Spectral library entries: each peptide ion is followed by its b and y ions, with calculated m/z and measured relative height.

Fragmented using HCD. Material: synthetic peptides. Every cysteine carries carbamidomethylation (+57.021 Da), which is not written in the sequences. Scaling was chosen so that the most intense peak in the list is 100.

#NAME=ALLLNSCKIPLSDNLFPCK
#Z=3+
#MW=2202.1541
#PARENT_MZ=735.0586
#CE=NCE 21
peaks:
147.113 8 y(1),
185.128 27 b(2),
298.213 41 b(3),
404.196 51 y(3),
411.297 10 b(4),
507.294 12 b(9)²⁺,
551.265 14 y(4),
555.821 12 b(10)²⁺,
595.797 100 y(10)²⁺,
612.363 22 b(11)²⁺,
612.372 22 b(6),
652.339 12 y(11)²⁺,
664.349 20 y(5),
770.414 14 b(14)²⁺,
778.392 13 y(6),
826.956 25 b(15)²⁺,
839.918 30 y(14)²⁺,
893.419 17 y(7),
896.940 58 y(15)²⁺,
900.490 49 b(16)²⁺,
900.497 49 b(8),
953.482 50 y(16)²⁺,
1010.024 40 y(17)²⁺,
1013.581 38 b(9),
1190.587 41 y(10)

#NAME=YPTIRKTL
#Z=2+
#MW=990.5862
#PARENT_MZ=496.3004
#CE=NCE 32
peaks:
132.102 2 y(1),
233.150 3 y(2),
261.123 6 b(2),
315.719 1 y(5)²⁺,
361.245 1 y(3),
362.171 1 b(3),
366.242 5 y(6)²⁺,
380.229 1 b(6)²⁺,
414.769 100 y(7)²⁺,
430.753 4 b(7)²⁺,
517.346 5 y(4),
630.430 14 y(5),
731.477 50 y(6),
759.451 3 b(6),
828.530 33 y(7),
860.499 1 b(7)

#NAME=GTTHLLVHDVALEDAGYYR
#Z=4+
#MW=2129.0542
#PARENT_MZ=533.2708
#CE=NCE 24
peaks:
159.076 5 b(2),
175.119 4 y(1),
251.126 6 y(3)²⁺,
279.637 7 y(4)²⁺,
315.156 8 y(5)²⁺,
338.182 32 y(2),
358.529 1 b(10)³⁺,
372.669 3 y(6)²⁺,
397.183 1 b(4),
419.903 1 b(12)³⁺,
430.243 1 b(8)²⁺,
437.190 1 y(7)²⁺,
462.917 3 b(13)³⁺,
487.756 8 b(9)²⁺,
501.246 28 y(3),
503.244 1 y(13)³⁺,
510.267 2 b(5),
524.939 1 b(15)³⁺,
537.291 18 b(10)²⁺,
558.267 100 y(4),
572.809 92 b(11)²⁺,
623.351 2 b(6),
629.304 13 y(5),
629.351 47 b(12)²⁺,
693.872 30 b(13)²⁺,
722.420 2 b(7),
744.331 19 y(6),
751.386 79 b(14)²⁺,
786.904 4 b(15)²⁺,
815.415 7 b(16)²⁺,
859.478 1 b(8),
873.374 2 y(7),
974.505 1 b(9),
1073.574 2 b(10),
1144.611 3 b(11),
1257.695 1 b(12)

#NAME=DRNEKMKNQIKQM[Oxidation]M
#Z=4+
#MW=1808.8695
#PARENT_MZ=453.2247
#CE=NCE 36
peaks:
150.058 74 y(1),
258.114 4 b(4)²⁺,
272.135 27 b(2),
297.094 31 y(2),
322.162 12 b(5)²⁺,
339.503 25 b(8)³⁺,
382.189 15 b(9)³⁺,
386.178 52 b(3),
387.682 36 b(6)²⁺,
397.699 2 y(6)²⁺,
419.884 10 b(10)³⁺,
425.152 11 y(3),
451.729 72 b(7)²⁺,
462.582 30 b(11)³⁺,
505.268 100 b(12)³⁺,
508.751 36 b(8)²⁺,
515.221 87 b(4),
518.768 6 y(8)²⁺,
553.247 65 y(4),
572.780 69 b(9)²⁺,
584.288 10 y(9)²⁺,
629.322 47 b(10)²⁺,
643.316 36 b(5),
648.335 6 y(10)²⁺,
666.331 13 y(5),
693.370 31 b(11)²⁺,
757.399 7 b(12)²⁺,
774.356 17 b(6),
902.451 4 b(7)

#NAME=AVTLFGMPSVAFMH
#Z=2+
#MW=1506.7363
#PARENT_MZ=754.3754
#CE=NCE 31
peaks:
156.077 26 y(1),
171.113 30 b(2),
272.160 75 b(3),
287.117 20 y(2),
385.245 16 b(4),
394.692 8 y(7)²⁺,
434.186 24 y(3),
460.212 2 y(8)²⁺,
505.223 28 y(4),
562.257 2 y(10)²⁺,
589.334 5 b(6),
604.291 9 y(5),
691.323 7 y(6),
720.375 2 b(7),
788.376 100 y(7),
919.416 14 y(8),
976.438 59 y(9),
1123.506 49 y(10),
1236.590 9 y(11),
1337.638 5 y(12)

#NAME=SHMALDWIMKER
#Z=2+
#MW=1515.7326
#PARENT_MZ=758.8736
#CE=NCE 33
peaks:
175.119 21 y(1),
225.098 100 b(2),
304.162 4 y(2),
356.139 45 b(3),
427.176 24 b(4),
432.257 5 y(3),
540.260 8 b(5),
545.789 2 y(8)²⁺,
563.297 12 y(4),
646.828 5 y(10)²⁺,
655.287 10 b(6),
676.381 10 y(5),
715.358 14 y(11)²⁺,
841.366 6 b(7),
862.460 35 y(6),
954.450 6 b(8),
977.487 31 y(7),
1090.571 27 y(8),
1161.609 48 y(9),
1292.649 58 y(10)

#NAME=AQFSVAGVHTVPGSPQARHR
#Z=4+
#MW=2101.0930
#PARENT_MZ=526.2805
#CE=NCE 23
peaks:
175.119 1 y(1),
200.103 21 b(2),
335.849 1 y(9)³⁺,
347.171 3 b(3),
448.241 1 y(12)³⁺,
500.271 4 y(14)³⁺,
503.270 6 y(9)²⁺,
523.950 9 y(15)³⁺,
552.805 1 y(10)²⁺,
556.973 8 y(16)³⁺,
585.984 25 y(17)³⁺,
603.329 3 y(11)²⁺,
635.006 100 y(18)³⁺,
671.858 4 y(12)²⁺,
721.392 1 y(13)²⁺,
749.903 2 y(14)²⁺,
785.422 2 y(15)²⁺,
834.956 1 y(16)²⁺

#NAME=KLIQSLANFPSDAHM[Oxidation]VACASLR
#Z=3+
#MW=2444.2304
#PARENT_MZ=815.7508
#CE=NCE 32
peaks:
175.119 66 y(1),
242.186 25 b(2),
288.203 13 y(2),
355.270 36 b(3),
375.235 15 y(3),
530.755 29 y(9)²⁺,
566.273 17 y(10)²⁺,
606.303 28 y(5),
677.340 66 y(6),
715.829 78 y(13)²⁺,
761.904 29 b(14)²⁺,
776.408 100 y(7),
789.364 19 y(14)²⁺,
835.422 14 b(15)²⁺,
846.385 20 y(15)²⁺,
868.525 19 b(8),
881.904 33 y(16)²⁺,
923.444 43 y(8),
1015.594 21 b(9),
1060.503 19 y(9),
1131.540 14 y(10),
1333.599 13 y(12),
1385.742 14 b(13),
1430.651 47 y(13)

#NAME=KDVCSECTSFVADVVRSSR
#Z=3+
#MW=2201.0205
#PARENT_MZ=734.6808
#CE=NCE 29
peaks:
175.119 55 y(1),
244.129 17 b(2),
343.198 18 b(3),
352.214 29 y(6)²⁺,
568.315 7 y(10)²⁺,
611.831 8 y(11)²⁺,
662.354 18 y(12)²⁺,
742.370 42 y(13)²⁺,
806.891 22 y(14)²⁺,
850.407 71 y(15)²⁺,
889.485 9 y(8),
930.422 100 y(16)²⁺,
979.957 54 y(17)²⁺,
1014.462 11 b(18)²⁺,
1037.470 85 y(18)²⁺